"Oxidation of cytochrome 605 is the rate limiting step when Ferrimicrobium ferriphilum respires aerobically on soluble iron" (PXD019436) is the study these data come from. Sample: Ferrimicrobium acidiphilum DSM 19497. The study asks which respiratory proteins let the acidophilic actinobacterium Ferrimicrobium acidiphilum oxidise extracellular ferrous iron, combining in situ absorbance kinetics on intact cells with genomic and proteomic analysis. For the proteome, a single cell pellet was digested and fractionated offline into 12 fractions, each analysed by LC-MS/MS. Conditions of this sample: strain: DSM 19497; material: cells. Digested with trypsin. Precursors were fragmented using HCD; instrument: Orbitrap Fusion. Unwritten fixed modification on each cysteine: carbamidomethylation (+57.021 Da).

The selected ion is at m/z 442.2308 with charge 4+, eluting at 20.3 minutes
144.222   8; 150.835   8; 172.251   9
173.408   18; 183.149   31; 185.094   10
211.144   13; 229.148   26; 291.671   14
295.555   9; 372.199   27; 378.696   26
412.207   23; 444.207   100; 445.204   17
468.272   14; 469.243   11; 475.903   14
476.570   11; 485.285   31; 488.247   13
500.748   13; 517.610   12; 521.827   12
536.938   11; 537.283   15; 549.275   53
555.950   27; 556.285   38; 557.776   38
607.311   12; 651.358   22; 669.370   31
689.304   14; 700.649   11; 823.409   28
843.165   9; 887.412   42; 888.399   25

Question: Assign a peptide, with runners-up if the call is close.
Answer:
  TNRIPSPLPTHM[Oxidation]TER [very strong, 99%]

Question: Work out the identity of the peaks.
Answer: int. IP-28 at 183.149, int. PS at 185.094, int. IP at 211.144, b5^2 at 291.671, b3 at 372.199, y7-64^2 at 412.207, y7^2 at 444.207, b4 at 485.285, y4-64 at 488.247, y8^2 at 500.748, y13^3 at 517.610, y9^2 at 549.275, b6-18 at 651.358, b6 at 669.370, y5 at 689.304, y7-64 at 823.409, y7 at 887.412